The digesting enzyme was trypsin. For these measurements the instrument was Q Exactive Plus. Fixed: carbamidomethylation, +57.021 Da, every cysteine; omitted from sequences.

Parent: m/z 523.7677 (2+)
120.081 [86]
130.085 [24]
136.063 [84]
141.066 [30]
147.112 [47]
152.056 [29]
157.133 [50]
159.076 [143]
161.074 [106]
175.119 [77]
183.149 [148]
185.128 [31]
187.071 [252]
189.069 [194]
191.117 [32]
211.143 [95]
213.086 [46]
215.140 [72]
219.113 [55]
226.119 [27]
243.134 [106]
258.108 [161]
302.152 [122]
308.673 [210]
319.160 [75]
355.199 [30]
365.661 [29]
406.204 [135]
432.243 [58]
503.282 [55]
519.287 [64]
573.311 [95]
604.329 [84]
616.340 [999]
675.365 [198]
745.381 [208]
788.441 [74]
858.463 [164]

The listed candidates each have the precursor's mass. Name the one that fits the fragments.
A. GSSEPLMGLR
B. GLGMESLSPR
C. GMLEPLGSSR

Option C, GMLEPLGSSR. Matched b and y ion counts: 1 for A, 1 for B and 9 for C.

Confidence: very strong, 99%
Explained peaks: 616.340 -> y6 | 308.673 -> y6++ | 745.381 -> y7 | 189.069 -> b2 | 858.463 -> y8 | 183.149 -> internal PL-CO | 406.204 -> y4 | 302.152 -> b3 | 161.074 -> a2 | 243.134 -> internal LE | 211.143 -> internal PL | 175.119 -> y1 | 215.140 -> internal LE-CO | 519.287 -> y5 | 355.199 -> internal PLGS